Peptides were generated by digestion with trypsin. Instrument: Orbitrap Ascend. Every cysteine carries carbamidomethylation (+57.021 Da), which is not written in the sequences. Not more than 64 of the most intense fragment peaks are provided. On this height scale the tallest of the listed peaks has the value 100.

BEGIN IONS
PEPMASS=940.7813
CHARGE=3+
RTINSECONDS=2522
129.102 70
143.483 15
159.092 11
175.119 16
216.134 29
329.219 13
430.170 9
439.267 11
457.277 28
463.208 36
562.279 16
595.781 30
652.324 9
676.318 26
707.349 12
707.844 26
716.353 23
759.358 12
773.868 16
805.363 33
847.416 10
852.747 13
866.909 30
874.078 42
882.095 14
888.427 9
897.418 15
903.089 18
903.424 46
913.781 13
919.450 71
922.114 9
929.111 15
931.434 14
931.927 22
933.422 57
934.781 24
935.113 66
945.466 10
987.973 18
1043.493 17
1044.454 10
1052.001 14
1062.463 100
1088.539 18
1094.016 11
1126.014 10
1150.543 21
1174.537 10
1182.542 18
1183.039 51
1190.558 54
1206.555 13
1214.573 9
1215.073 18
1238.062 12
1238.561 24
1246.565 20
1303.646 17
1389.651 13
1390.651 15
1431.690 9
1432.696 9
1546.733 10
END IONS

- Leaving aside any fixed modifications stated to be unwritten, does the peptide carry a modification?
  Yes, this peptide has oxidation on M6.

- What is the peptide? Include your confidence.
  ISKQNM[+15.9949]QLEWDQLKEQENVCQR
How sure: firm, 99%

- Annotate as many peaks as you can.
  y1 (175.12) | y3 (463.21) | y4 (562.28) | y5 (676.32) | y6 (805.36) | y7 (933.42) | y8 (1062.46) | y9 (1190.56) | y9++ (595.78) | y10 (1303.65) | y10++ (652.32) | y11 (1431.69) | y11++ (716.35) | y12 (1546.73) | y12++ (773.87) | y13++ (866.91) | y14++ (931.43) | y15++ (987.97) | y16++ (1052.00) | y18++ (1182.54) | y19++ (1246.57) | y20+++ (874.08) | y21+++ (903.09) | b3 (329.22) | b4 (457.28) | b9 (1088.54) | b11 (1389.65) | b12++ (759.36) | y8-H2O (1044.45) | y11-H2O++ (707.35) | y11-NH3++ (707.84) | y16-NH3++ (1043.49) | y18-CH4SO++ (1150.54) | y19-CH4SO++ (1214.57) | y19-NH3++ (1238.06) | b4-H2O (439.27) | precursor-CH4SO+++ (919.45) | precursor-H2O+++ (934.78) | precursor-NH3+++ (935.11) | internal-SK (216.13) | internal-WDQ (430.17) | imm(W) (159.09) | y21+++ 13C (903.42) | y14++ 13C (931.93) | y19-CH4SO++ 13C (1215.07) | y19-NH3++ 13C (1238.56) | b11 13C (1390.65) | y11 13C (1432.70)